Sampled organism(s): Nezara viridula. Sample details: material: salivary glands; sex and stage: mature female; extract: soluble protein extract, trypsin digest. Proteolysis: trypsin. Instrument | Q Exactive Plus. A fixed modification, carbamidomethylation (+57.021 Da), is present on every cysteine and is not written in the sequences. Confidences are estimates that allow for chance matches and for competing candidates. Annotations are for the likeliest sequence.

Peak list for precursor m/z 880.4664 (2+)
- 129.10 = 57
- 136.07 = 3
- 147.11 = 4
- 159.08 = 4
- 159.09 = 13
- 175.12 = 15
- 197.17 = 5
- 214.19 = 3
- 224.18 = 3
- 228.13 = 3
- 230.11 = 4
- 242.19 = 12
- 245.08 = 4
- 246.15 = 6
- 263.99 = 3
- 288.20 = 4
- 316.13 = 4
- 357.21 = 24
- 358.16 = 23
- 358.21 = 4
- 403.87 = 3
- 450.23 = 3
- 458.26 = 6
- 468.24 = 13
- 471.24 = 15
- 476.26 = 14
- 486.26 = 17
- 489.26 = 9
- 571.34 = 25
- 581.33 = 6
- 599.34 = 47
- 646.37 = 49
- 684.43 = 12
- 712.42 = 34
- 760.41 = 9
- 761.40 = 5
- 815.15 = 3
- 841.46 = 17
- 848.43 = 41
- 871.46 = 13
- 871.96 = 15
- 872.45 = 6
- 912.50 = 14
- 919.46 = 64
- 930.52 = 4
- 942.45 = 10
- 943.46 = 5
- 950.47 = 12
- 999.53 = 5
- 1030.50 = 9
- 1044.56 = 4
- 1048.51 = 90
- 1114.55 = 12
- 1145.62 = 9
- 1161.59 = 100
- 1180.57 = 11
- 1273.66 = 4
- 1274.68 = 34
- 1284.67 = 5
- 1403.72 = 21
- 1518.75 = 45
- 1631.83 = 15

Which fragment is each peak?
{"1161.59": "y(11)", "1048.51": "y(10)", "919.46": "y(9)", "646.37": "y(6)", "599.34": "b(5)", "1518.75": "y(14)", "848.43": "y(8)", "712.42": "b(6)", "1274.68": "y(12)", "571.34": "a(5)", "357.21": "b(3)", "358.16": "int(LDE)", "1403.72": "y(13)", "486.26": "b(4)", "841.46": "b(7)", "1631.83": "y(15)", "175.12": "y(1)", "871.96": "prec-NH3^2+", "471.24": "int(LDEI)", "912.50": "b(8)", "476.26": "y(4)", "468.24": "b(4)-H2O", "871.46": "prec-H2O^2+", "1114.55": "b(10)", "242.19": "b(2)", "684.43": "a(6)", "1030.50": "y(10)-H2O", "581.33": "b(5)-H2O", "458.26": "a(4)", "246.15": "y(2)", "761.40": "y(7)", "999.53": "b(9)", "1284.67": "b(12)", "159.08": "int(AS)", "245.08": "int(DE)", "224.18": "b(2)-H2O", "214.19": "a(2)"}

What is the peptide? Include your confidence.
{"KLDEIIEASDGIMVAR": 0.99}

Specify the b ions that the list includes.
b2, b3, b4, b5, b6, b7, b8, b9, b10 and b12.

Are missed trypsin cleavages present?
1; cleavage was missed after K1.

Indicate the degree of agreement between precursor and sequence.
The error is -0.2 ppm, given a calculated m/z of 880.4666.